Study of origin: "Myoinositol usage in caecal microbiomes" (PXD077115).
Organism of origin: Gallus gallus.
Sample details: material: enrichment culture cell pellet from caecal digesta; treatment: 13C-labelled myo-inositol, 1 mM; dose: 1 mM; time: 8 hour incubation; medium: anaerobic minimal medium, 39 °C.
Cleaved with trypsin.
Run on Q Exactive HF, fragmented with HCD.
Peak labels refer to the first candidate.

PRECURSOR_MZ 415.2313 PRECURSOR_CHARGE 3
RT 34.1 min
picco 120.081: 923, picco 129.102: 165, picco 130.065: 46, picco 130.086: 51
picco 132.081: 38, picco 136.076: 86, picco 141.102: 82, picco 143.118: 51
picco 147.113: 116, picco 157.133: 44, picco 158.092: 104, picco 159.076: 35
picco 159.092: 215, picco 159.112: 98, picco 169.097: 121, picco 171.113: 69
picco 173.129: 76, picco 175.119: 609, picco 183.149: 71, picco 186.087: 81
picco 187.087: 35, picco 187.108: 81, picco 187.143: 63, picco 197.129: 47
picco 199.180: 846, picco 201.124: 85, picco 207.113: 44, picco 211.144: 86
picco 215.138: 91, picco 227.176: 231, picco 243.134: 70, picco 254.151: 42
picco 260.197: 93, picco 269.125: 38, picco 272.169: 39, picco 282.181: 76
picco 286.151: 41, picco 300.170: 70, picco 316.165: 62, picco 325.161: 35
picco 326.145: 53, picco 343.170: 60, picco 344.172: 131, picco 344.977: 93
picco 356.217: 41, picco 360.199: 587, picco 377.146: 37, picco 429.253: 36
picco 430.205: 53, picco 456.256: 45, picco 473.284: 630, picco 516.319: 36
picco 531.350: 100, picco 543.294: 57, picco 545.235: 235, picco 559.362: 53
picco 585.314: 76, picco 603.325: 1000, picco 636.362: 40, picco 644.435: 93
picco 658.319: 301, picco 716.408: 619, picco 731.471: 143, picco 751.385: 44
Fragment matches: {"175.119": "y1 +R", "360.199": "y3 +GQ", "473.284": "y4 +I", "211.144": "b2 +IP", "282.181": "b3 +A", "429.253": "b4 +F", "543.294": "b5 +N", "658.319": "b6 +D", "158.092": "y1-NH3", "286.151": "y2-NH3", "343.170": "y3-NH3", "456.256": "y4-NH3", "183.149": "a2", "316.165": "internal PAF", "377.146": "internal FND", "545.235": "internal PAFND", "120.081": "Imm-F"}
Possible identities:
* IPAFNDIIGQR (prob. 99%)
PTMs: none
Monoisotopic mass: 1242.6721 Da
Intensity explained: 40%
Backbone bonds with an ion: 8 of 10
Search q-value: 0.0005
Species: Gallus gallus
Residues whose order the peaks leave open: I1-P2, G9-Q10